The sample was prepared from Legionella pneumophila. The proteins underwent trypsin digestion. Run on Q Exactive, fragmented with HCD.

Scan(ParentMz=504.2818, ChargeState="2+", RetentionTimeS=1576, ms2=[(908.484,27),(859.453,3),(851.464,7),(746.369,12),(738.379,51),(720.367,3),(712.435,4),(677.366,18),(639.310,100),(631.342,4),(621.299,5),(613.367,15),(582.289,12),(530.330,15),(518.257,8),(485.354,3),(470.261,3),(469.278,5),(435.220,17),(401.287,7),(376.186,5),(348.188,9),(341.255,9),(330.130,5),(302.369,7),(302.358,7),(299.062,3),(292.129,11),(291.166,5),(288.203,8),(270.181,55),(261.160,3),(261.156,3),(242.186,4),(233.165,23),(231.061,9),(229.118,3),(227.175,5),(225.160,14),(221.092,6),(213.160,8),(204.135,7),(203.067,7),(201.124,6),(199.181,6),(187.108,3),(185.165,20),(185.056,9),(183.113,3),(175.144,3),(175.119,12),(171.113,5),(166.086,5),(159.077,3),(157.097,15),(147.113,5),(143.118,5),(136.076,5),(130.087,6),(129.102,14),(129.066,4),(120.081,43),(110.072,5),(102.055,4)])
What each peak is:
147.113 → y1
204.135 → y2
291.166 → y3
348.188 → y4
435.220 → y5
582.289 → y6
639.310 → y7
738.379 → y8
851.464 → y9
908.484 → y10
157.097 → b2
270.181 → b3
130.087 → y1-NH3
187.108 → y2-NH3
621.299 → y7-H2O
720.367 → y8-H2O
129.102 → a2
242.186 → a3
143.118 → internal GL-CO
171.113 → internal GL
185.165 → internal LV-CO
213.160 → internal LV
292.129 → internal GFS
120.081 → imm(F)
Rank 1: VGLVGFSGSGK
Posterior probability: 0.99
Other contenders: -
Chemical formula: C45H74N12O14 | Calculated mass: 1006.5447 Da | Matched intensity: 61% | Precursor neutral mass: 1006.549 Da | Order taken from the database: none
Likely also present: DDVM(ox)EILR (2+, m/z 503.75): y1 175.119, b2 231.061, y2 288.203, b3 330.130, y3 401.287, y4 530.330, y5 677.366